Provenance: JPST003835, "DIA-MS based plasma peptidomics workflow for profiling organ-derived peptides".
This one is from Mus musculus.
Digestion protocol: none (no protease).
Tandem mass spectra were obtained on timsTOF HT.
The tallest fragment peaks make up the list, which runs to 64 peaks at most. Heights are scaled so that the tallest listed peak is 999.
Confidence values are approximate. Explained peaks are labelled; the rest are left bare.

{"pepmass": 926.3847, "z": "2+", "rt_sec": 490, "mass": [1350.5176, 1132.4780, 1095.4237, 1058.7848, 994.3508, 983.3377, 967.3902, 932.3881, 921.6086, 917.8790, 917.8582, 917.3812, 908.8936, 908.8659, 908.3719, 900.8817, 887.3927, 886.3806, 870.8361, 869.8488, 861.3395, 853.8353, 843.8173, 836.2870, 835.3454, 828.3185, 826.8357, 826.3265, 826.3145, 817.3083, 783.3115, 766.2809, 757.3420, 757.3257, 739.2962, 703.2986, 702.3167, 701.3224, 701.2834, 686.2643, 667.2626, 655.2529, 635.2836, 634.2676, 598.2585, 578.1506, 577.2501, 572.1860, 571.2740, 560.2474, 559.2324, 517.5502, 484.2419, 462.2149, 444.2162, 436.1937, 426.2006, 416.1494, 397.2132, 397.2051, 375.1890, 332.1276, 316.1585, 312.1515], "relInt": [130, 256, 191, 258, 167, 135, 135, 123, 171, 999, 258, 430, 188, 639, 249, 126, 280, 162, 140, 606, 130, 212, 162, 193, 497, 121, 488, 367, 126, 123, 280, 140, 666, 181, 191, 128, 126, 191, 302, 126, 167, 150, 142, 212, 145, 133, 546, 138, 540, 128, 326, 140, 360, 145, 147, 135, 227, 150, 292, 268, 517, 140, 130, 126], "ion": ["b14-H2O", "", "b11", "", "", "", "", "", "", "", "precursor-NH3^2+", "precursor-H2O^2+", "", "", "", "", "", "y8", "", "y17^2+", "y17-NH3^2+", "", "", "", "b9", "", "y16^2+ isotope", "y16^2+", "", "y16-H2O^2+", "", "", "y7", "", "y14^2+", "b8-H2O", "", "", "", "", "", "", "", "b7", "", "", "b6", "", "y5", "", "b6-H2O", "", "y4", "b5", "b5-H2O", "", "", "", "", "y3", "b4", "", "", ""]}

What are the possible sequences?
ISSSSDGSNMEGESSYSK, 99%

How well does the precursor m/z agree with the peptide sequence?
The theoretical m/z is 926.3811, which gives an error of +3.9 ppm.

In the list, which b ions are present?
b4, b5, b6, b7, b9 and b11.

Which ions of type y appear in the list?
y3, y4, y5, y7, y8, y14, y16 and y17.